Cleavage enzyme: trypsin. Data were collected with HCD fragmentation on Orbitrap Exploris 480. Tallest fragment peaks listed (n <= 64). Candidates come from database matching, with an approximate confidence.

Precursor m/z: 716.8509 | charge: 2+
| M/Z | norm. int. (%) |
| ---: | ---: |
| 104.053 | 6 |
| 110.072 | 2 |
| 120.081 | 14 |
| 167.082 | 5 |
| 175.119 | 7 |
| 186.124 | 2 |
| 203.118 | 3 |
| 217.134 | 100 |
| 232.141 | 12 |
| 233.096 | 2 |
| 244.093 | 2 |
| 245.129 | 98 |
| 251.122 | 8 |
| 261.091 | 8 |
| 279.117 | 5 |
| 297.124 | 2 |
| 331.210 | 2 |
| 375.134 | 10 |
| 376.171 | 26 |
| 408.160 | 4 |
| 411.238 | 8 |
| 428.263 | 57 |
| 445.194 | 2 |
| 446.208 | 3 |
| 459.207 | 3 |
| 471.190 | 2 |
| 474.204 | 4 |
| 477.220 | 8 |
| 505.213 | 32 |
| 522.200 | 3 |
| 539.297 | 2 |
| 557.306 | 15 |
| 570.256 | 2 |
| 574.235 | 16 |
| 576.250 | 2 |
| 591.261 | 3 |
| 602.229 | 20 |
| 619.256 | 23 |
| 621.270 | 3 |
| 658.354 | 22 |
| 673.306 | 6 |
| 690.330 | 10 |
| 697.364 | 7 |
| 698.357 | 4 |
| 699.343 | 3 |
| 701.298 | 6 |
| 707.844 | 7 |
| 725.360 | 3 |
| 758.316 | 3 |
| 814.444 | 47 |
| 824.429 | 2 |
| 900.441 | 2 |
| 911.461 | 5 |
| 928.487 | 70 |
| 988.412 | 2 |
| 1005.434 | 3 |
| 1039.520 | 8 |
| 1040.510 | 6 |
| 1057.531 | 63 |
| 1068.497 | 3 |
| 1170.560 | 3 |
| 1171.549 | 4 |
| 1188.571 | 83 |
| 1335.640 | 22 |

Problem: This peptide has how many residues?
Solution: A total of 13 residues.

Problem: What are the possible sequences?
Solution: PFMENVGTEPVGR - 0.99

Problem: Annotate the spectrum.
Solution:
104.053 → imm. M
120.081 → imm. F
175.119 → y1
217.134 → a2
232.141 → y2
233.096 → internal-ME-CO
244.093 → internal-EN
245.129 → b2
251.122 → internal-FM-CO
261.091 → internal-ME
279.117 → internal-FM
331.210 → y3
375.134 → internal-MEN
376.171 → b3
408.160 → internal-FME
411.238 → y4-NH3
428.263 → y4
474.204 → internal-MENV
477.220 → a4
505.213 → b4
522.200 → internal-FMEN
539.297 → y5-H2O
557.306 → y5
591.261 → a5
602.229 → b5-NH3
619.256 → b5
658.354 → y6
697.364 → y7-H2O
701.298 → b6-NH3
707.844 → parent-H2O++
758.316 → b7-NH3
814.444 → y8
911.461 → y9-NH3
928.487 → y9
988.412 → b9-NH3
1005.434 → b9
1039.520 → y10-H2O
1040.510 → y10-NH3
1057.531 → y10
1170.560 → y11-H2O
1171.549 → y11-NH3
1188.571 → y11
1335.640 → y12